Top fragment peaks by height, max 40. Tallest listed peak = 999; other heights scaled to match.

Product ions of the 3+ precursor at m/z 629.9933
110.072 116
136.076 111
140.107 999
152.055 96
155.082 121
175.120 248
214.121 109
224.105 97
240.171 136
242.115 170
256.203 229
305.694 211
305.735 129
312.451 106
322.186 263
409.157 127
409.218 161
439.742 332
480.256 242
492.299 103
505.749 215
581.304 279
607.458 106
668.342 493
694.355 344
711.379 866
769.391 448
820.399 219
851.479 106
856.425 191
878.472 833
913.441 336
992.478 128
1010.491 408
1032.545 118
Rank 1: K(prop)VAHSDK(prop)PGSTSTASFR [possible]; else (prop)-KVAHSDK(prop)PGSTSTASFR [possible]
Protein's organism: Homo sapiens
Assigned peaks (top candidate):
110.072	H immonium
155.082	internal PG
175.120	y1
224.105	internal PGS-H2O
242.115	internal PGS
256.203	a2
322.186	y2
409.218	y3
439.742	b7²⁺
480.256	y4
492.299	b4
505.749	y10²⁺
581.304	y5
668.342	y6
694.355	b6
769.391	y7
856.425	y8
878.472	b7
913.441	y9
992.478	y10-H2O
1010.491	y10
1032.545	b9

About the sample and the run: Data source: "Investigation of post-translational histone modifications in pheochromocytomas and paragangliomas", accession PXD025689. Organism: Homo sapiens. FFPE sections laser-microdissected; histones enriched, spiked with heavy super-SILAC histone standard, SDS-PAGE, propionylation, in-gel trypsin digestion, phenyl isocyanate derivatisation; nano-RP C18 50-min gradient on Q Exactive HF, DDA top10 HCD. Cleaved with trypsin. Instrument for these spectra: Q Exactive HF.